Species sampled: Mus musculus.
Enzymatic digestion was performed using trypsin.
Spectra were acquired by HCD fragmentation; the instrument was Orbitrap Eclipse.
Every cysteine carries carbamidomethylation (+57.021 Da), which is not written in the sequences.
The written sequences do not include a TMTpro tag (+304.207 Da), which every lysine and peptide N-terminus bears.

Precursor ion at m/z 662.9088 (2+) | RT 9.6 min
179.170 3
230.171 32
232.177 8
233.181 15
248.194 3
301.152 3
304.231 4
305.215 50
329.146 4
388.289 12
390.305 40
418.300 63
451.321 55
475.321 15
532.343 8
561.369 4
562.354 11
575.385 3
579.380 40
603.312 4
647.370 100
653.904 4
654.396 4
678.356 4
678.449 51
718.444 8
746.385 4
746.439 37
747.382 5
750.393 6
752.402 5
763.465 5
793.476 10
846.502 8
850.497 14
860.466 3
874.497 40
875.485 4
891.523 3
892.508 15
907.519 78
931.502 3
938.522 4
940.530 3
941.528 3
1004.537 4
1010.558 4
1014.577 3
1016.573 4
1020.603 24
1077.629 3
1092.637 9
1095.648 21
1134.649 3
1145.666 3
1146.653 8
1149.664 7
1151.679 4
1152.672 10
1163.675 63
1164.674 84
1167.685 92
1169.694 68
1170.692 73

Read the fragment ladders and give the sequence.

Precursor (2+) at m/z 662.9088: neutral mass 1323.803 Da.

Start at 19.018 (water plus a proton) and follow the y series from the C-terminus:
y1 451.321: +432.303 = K(+304.21)
y2 579.380: +128.059 = Q
y3 678.449: +99.069 = V
y4 793.476: +115.027 = D
y5 850.497: +57.021 = G
y6 907.519: +57.022 = G
Remaining mass between the last y ion and MH+: 417.29 = L/I with the terminal +304.21

b ladder (N-terminus first), start = proton (1.007):
b1 418.300: +417.293 = L/I with the terminal +304.21
b2 475.321: +57.021 = G
b3 532.343: +57.022 = G
b4 647.370: +115.027 = D
b5 746.439: +99.069 = V
b6 874.497: +128.058 = Q
Last b ion to MH+ minus water: 432.30 = K(+304.21)

Calculated mass 1323.801 Da; matched peptide IGGDVQK. The ladders do not distinguish L from I.

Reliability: almost certain
Fragment annotation: 305.215 -> tag ion, 329.146 -> int(GGDV), 390.305 -> a1, 418.300 -> b1, 451.321 -> y1, 475.321 -> b2, 532.343 -> b3, 561.369 -> y2-18, 562.354 -> y2-17, 579.380 -> y2, 647.370 -> b4, 653.904 -> precursor-18^2, 654.396 -> precursor-17^2, 678.449 -> y3, 718.444 -> a5, 746.439 -> b5, 793.476 -> y4, 846.502 -> a6, 850.497 -> y5, 874.497 -> b6, 907.519 -> y6